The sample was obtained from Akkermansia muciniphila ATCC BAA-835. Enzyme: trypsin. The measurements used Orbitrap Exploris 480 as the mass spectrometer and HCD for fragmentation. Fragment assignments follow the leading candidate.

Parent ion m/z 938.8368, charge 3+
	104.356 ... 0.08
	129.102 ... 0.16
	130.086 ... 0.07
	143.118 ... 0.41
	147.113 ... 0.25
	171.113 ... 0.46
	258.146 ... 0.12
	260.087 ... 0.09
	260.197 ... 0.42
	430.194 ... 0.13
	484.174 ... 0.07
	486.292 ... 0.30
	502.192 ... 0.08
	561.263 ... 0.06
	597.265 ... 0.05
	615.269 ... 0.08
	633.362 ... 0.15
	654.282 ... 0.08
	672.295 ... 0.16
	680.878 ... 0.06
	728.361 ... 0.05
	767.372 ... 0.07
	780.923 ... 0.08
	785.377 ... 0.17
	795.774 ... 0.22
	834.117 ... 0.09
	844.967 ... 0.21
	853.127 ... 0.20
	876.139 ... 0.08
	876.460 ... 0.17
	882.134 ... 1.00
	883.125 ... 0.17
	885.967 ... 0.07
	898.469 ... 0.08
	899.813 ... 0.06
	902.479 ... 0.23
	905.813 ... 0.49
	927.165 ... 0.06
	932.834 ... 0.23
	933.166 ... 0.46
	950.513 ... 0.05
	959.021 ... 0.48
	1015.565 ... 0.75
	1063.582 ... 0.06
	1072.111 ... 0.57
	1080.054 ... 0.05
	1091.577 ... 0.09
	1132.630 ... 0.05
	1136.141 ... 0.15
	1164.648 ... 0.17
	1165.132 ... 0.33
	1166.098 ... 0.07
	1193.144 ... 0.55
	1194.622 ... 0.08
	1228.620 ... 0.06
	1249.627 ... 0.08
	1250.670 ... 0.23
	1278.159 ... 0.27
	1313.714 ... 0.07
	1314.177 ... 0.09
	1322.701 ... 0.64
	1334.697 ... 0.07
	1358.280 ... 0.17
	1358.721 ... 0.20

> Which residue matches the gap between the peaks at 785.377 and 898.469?
Taking the difference yields 113.092, in agreement with leucine or isoleucine (L/I), residue mass 113.084.

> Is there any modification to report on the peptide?
No, there is none to report.

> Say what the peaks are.
* 129.102 = y1-H2O
* 130.086 = y1-NH3
* 143.118 = a2
* 147.113 = y1
* 171.113 = b2
* 258.146 = b3
* 260.087 = int(SGD)
* 260.197 = y2
* 430.194 = b5
* 486.292 = y4
* 633.362 = y5
* 654.282 = b8-H2O
* 672.295 = b8
* 680.878 = y11^2
* 767.372 = b9-H2O
* 780.923 = y13^2
* 785.377 = b9
* 844.967 = y14^2
* 853.127 = y23^3
* 882.134 = y24^3
* 898.469 = b10
* 902.479 = y15^2
* 905.813 = y25^3
* 932.834 = p-H2O^3
* 933.166 = p-NH3^3
* 950.513 = y16-NH3^2
* 959.021 = y16^2
* 1015.565 = y17^2
* 1072.111 = y18^2
* 1091.577 = b21^2
* 1132.630 = y9
* 1136.141 = y19^2
* 1164.648 = y20^2
* 1250.670 = y22^2
* 1278.159 = b24^2
* 1314.177 = y24-NH3^2
* 1322.701 = y24^2
* 1334.697 = b25^2

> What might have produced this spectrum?
VASGDGGQIIIDKAEEVLRTEFPELK (confidence 0.99)